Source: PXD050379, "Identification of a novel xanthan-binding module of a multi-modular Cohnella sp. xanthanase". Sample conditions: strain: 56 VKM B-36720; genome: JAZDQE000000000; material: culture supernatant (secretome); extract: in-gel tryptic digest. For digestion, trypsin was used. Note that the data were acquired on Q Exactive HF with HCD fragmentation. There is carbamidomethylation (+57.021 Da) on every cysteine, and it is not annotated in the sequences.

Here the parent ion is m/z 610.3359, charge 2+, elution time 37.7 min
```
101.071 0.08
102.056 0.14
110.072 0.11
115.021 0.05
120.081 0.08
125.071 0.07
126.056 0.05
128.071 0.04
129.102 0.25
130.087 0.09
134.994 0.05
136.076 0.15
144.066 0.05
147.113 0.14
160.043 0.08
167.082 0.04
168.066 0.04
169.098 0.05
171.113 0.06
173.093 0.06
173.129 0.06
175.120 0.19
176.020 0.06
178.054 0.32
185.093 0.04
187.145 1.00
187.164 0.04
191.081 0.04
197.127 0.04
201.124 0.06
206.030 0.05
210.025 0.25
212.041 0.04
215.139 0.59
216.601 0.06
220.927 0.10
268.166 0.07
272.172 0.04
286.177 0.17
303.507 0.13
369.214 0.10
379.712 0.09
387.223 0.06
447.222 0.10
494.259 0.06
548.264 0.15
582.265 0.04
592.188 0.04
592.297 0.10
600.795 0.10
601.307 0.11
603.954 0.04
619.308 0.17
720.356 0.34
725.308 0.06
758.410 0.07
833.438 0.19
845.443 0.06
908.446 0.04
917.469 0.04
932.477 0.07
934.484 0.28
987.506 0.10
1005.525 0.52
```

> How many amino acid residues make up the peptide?
It has 12 residues.

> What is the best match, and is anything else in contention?
TLATLTATGQDK - 0.99

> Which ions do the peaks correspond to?
101.071 imm. Q | 129.102 y1-18 | 130.087 y1-17 | 147.113 y1 | 173.093 int(AT) | 187.145 a2 | 197.127 b2-18 | 215.139 b2 | 268.166 b3-18 | 286.177 b3 | 369.214 b4-18 | 387.223 b4 | 447.222 y4 | 494.259 y10-18^2+ | 548.264 y5 | 619.308 y6 | 720.356 y7 | 833.438 y8 | 917.469 y9-17 | 934.484 y9 | 987.506 y10-18 | 1005.525 y10

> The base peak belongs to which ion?
m/z 187.145 represents a2, namely the first 2 residues (TL), charge 1+, minus CO.

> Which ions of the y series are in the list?
y1, y4, y5, y6, y7, y8, y9 and y10.

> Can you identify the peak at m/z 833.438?
m/z 833.438 is labelled y8, which refers to the last 8 residues (LTATGQDK), charge 1+.